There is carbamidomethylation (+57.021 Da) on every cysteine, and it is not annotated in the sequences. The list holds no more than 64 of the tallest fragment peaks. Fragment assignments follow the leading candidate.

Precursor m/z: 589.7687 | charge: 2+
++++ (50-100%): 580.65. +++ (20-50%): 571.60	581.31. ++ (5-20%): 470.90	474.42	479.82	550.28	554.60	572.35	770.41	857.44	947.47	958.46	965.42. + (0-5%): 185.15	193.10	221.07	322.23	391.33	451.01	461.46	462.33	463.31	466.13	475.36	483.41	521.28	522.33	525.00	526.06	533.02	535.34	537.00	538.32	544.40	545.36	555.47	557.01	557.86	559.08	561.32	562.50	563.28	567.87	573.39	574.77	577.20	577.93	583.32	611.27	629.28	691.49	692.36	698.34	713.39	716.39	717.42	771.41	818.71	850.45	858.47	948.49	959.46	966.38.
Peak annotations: 193.10 a2+, 221.07 b2+, 322.23 b3+, 391.33 b4-H2O+, 463.31 y5+, 466.13 b5+, 470.90 y10-H2O++, 479.82 y10++, 550.28 y6+, 561.32 y11++, 580.65 prec-H2O++, 611.27 b6-H2O+, 629.28 b6+, 698.34 b7-H2O+, 713.39 y7+, 716.39 b7+, 770.41 y8+, 771.41 y8+ 13C, 857.44 y9+, 858.47 y9+ 13C, 958.46 y10+, 959.46 y10+ 13C
Peptide matches:
- GYTSGYSGTGTK, 99%
Formula: C50H75N13O20 | Calculated mass: 1177.5251 Da | Precursor error: -1.9 ppm | Protein's organism: Magallana gigas | Neutral mass: 1177.523 Da

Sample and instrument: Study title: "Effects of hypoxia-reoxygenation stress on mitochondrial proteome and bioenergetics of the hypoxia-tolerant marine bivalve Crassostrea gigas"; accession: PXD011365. Organism of origin: Magallana gigas. Enzyme used for proteolysis: trypsin. MS/MS fragmentation: CID. Fragment masses are of low resolution, good to about 0.5 m/z.